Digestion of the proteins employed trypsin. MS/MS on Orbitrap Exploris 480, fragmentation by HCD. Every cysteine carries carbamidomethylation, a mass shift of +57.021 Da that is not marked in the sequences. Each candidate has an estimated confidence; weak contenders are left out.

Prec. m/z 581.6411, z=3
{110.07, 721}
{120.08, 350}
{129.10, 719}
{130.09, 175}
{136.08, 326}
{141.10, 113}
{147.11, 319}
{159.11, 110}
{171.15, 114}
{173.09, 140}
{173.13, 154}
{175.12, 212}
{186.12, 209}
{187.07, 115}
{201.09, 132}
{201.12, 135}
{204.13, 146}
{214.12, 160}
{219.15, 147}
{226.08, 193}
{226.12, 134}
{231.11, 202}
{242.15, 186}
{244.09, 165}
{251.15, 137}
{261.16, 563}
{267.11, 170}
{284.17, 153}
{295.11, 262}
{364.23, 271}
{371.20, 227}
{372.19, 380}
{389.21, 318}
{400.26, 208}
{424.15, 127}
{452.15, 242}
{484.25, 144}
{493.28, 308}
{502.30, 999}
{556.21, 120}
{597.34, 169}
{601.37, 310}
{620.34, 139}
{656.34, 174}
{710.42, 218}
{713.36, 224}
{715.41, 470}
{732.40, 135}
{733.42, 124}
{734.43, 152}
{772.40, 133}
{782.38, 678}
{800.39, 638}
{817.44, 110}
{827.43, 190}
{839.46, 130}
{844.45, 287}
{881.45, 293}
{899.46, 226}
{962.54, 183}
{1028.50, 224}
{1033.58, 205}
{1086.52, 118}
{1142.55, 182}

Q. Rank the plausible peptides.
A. LLHEYGSVENVLQNK
Assignment confidence: almost certain

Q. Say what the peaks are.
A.
mz,ion
110.07,H immonium
129.10,y1-H2O
130.09,y1-NH3
136.08,Y immonium
147.11,y1
186.12,internal NV-CO
214.12,internal NV
226.08,internal EN-H2O
242.15,internal LQ
244.09,internal EN
251.15,internal LH
261.16,y2
267.11,internal HE
364.23,b3
371.20,y3-H2O
372.19,y3-NH3
389.21,y3
493.28,b4
502.30,y4
601.37,y5
656.34,b5
713.36,b6
715.41,y6
772.40,a7
782.38,b7-H2O
800.39,b7
827.43,y7-NH3
844.45,y7
881.45,b8-H2O
899.46,b8
1028.50,b9
1142.55,b10

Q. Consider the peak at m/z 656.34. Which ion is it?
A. m/z 656.34 = b5; the first 5 residues (LLHEY), charge 1+.